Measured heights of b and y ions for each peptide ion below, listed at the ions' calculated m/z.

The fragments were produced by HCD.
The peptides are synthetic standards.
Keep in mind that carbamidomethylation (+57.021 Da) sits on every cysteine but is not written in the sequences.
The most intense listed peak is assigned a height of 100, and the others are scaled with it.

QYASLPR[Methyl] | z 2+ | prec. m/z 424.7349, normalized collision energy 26
189.135 6% y1+
243.655 1% y4++
279.174 4% y5++
286.187 55% y2+
292.129 5% b2+
360.706 1% y6++
363.166 3% b3+
399.271 27% y3+
486.303 71% y4+
557.341 100% y5+
720.404 10% y6+

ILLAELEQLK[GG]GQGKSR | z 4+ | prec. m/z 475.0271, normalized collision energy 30
175.119 8% y1+
227.175 49% b2+
262.151 6% y2+
316.677 10% y6++
340.259 5% b3+
437.746 28% y7++
447.267 13% y4+
494.288 26% y8++
519.950 7% y13+++
540.339 7% b5+
558.318 31% y9++
575.326 7% y5+
595.339 4% y15+++
622.839 38% y10++
632.347 40% y6+
679.381 64% y11++
743.902 77% y12++
779.421 100% y13++
835.963 11% y14++
874.485 18% y7+
987.569 9% y8+

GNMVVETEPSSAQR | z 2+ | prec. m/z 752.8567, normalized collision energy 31
172.072 29% b2+
175.119 4% y1+
303.112 62% b3+
303.178 2% y2+
402.181 26% b4+
461.247 2% y4+
501.249 7% b5+
548.279 3% y5+
630.292 2% b6+
645.331 85% y6+
774.374 26% y7+
875.422 52% y8+
1004.464 81% y9+
1103.533 100% y10+
1202.601 16% y11+

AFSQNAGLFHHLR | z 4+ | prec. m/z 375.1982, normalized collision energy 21
175.119 4% y1+
213.135 2% y3++
219.113 14% b2+
274.829 1% y6+++
281.664 18% y4++
288.203 5% y2+
293.836 3% y7+++
306.145 3% b3+
317.515 5% y8+++
355.198 37% y5++
398.216 2% y10+++
404.197 2% b11+++
411.740 17% y6++
425.262 19% y3+
427.227 4% y11+++
434.203 6% b4+
440.251 100% y7++
475.770 22% y8++
532.791 13% y9++
548.246 22% b5+
562.321 11% y4+
640.336 4% y11++
709.389 7% y5+

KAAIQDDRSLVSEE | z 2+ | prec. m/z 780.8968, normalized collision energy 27
148.060 13% y1+
200.139 20% b2+
271.176 13% b3+
277.103 13% y2+
364.135 20% y3+
384.261 33% b4+
549.799 33% b10++
599.333 100% b11++
627.346 27% b6+
642.849 33% b12++
707.370 80% b13++
742.373 13% b7+
819.421 20% y7+
934.448 33% y8+
1049.475 20% y9+
1098.590 7% b10+
1177.533 40% y10+
1197.659 20% b11+
1290.617 20% y11+
1361.654 27% y12+
1432.691 27% y13+

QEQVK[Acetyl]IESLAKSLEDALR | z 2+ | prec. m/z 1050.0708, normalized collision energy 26
175.119 21% y1+
359.240 53% y3+
386.167 33% b3+
474.267 11% y4+
485.235 29% b4+
603.310 9% y5+
655.341 37% b5+
768.425 31% b6+
803.426 68% y7+
807.957 24% y14++
857.491 43% y15++
897.468 10% b7+
921.520 83% y16++
931.521 47% y8+
984.500 10% b8+
986.042 22% y17++
1002.558 67% y9+
1115.642 29% y10+
1202.674 58% y11+
1331.717 100% y12+
1444.801 77% y13+
1614.906 57% y14+
1713.974 9% y15+
1740.901 11% b15+

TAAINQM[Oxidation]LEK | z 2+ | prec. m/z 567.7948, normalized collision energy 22
147.113 12% y1+
173.092 56% b2+
244.129 60% b3+
276.155 9% y2+
357.213 26% b4+
389.239 7% y3+
389.692 4% y6++
446.234 9% y7++
471.256 4% b5+
481.752 61% y8++
517.271 13% y9++
536.275 12% y4+
599.315 3% b6+
664.333 16% y5+
746.350 4% b7+
778.376 100% y6+
859.434 4% b8+
891.460 50% y7+
962.498 85% y8+
988.477 8% b9+
1033.535 3% y9+

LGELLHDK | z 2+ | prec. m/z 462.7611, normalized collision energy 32
147.113 12% y1+
171.113 31% b2+
262.140 20% y2+
300.155 31% b3+
313.187 1% y5++
377.708 2% y6++
399.199 55% y3+
406.219 14% y7++
413.239 7% b4+
512.283 30% y4+
625.367 30% y5+
754.409 23% y6+
778.409 3% b7+
811.431 100% y7+

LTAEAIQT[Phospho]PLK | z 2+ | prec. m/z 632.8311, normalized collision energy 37
147.113 94% y1+
215.139 69% b2+
260.197 20% y2+
357.250 100% y3+
666.322 13% y5+
779.406 26% y6+
850.443 56% y7+
979.486 23% y8+
1050.523 29% y9+

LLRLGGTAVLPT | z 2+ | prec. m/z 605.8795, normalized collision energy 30
120.066 1% y1+
217.118 100% y2+
330.202 9% y3+
391.748 4% b8++
441.282 3% b9++
782.488 10% b8+
881.557 28% b9+
994.641 62% b10+

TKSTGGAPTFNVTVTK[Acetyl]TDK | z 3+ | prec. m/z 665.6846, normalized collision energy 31
147.113 9% y1+
230.150 7% b2+
317.182 2% b3+
363.187 11% y3+
401.209 2% b9++
418.230 2% b4+
474.743 2% b10++
531.764 9% b11++
532.273 3% b6+
533.293 14% y4+
581.299 6% b12++
603.310 26% b7+
631.822 2% b13++
634.341 50% y5+
700.362 2% b8+
733.409 47% y6+
801.410 20% b9+
834.457 100% y7+
933.525 23% y8+
948.479 17% b10+
1047.568 10% y9+
1062.521 23% b11+
1161.590 5% b12+

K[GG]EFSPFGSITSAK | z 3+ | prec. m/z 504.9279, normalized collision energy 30
147.113 6% y1+
218.150 6% y2+
260.132 1% b3++
260.160 3% y5++
303.648 2% b4++
305.182 14% y3+
352.174 8% b5++
372.188 7% b2+
406.230 39% y4+
454.248 16% y9++
519.256 6% b3+
606.288 73% b4+
663.367 100% y7+
703.341 23% b5+
810.436 24% y8+
850.409 5% b6+
907.488 9% y9+
994.463 4% b8+

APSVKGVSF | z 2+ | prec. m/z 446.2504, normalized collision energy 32
166.086 100% y1+
169.097 19% b2+
253.118 44% y2+
355.198 4% b4+
410.732 62% y8++
537.303 24% y5+
540.314 8% b6+
636.372 14% y6+
639.382 9% b7+
723.404 48% y7+
726.414 11% b8+
820.456 7% y8+